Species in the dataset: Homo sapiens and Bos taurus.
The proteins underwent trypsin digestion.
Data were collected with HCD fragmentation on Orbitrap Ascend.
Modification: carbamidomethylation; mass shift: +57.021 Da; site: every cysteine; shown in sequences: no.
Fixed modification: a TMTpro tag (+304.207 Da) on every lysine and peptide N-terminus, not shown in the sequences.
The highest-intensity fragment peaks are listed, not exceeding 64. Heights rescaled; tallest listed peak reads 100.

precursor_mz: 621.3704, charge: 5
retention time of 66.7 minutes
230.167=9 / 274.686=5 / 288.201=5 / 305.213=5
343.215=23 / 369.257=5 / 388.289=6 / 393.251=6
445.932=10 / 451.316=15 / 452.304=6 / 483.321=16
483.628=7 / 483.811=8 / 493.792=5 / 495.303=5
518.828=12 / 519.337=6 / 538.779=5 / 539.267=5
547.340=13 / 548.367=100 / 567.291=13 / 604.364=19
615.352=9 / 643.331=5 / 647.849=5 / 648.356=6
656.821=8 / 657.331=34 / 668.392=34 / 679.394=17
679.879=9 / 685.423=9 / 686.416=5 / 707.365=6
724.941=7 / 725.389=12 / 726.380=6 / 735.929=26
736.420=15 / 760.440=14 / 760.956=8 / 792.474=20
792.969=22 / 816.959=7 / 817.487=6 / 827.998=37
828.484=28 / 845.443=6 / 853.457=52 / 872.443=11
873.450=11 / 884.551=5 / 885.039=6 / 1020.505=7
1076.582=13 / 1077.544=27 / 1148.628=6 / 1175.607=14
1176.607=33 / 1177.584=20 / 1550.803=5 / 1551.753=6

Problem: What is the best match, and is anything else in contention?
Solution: KLDAGNQLALIEELHKEIR (prob. 0.99)

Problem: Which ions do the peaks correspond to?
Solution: 827.998 [y11 2+], 668.392 [b7 2+], 735.929 [y9 2+], 792.969 [y10 2+ isotope], 792.474 [y10 2+], 604.364 [b6 2+], 679.394 [y8 2+], 483.321 [b3 2+], 760.440 [b9 2+], 547.340 [b5 2+], 518.828 [b4 2+], 724.941 [b8 2+], 369.257 [b1 2+], 288.201 [y2], 884.551 [y12 2+], 305.213 [intact tag]

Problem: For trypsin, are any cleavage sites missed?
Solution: It contains 2, located after K1 and K16.